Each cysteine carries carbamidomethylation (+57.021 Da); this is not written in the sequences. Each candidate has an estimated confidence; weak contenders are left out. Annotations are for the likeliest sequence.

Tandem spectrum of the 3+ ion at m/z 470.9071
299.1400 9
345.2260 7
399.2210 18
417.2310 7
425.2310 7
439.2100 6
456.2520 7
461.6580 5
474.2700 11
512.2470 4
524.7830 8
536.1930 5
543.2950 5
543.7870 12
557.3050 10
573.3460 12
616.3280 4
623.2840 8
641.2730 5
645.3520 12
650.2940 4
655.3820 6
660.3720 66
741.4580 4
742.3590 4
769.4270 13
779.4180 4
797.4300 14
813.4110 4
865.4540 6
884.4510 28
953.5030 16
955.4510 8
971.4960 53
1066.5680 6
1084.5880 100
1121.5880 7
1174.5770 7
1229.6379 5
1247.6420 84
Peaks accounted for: a2+ = 299.1400, y3+ = 345.2260, y7++ = 399.2210, y4+ = 474.2700, y5+ = 573.3460, y6+ = 660.3720, y7-H2O+ = 779.4180, y7+ = 797.4300, y9+ = 971.4960, y10-H2O+ = 1066.5680, y10+ = 1084.5880, y11-H2O+ = 1229.6379, y11+ = 1247.6420
Proposed sequence: YYLSSHSVELGR, high
Modified residues: none
Cleavages seen: 8 of 11
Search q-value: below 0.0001
Measured neutral mass: 1409.699 Da

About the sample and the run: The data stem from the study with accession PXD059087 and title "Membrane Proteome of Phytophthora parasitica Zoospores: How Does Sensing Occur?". The sample comes from Phytophthora nicotianae. Conditions of this sample: material: zoospore flagella membrane fraction; time: zoospore stage; medium: V8 liquid medium, then 2% water agar for 7 days, zoospores released in water; extract: membrane-enriched (Mem-PER), SDS-PAGE gel band in-gel tryptic digest. The peptides come from proteins digested with trypsin. The instrument in this experiment was timsTOF Pro.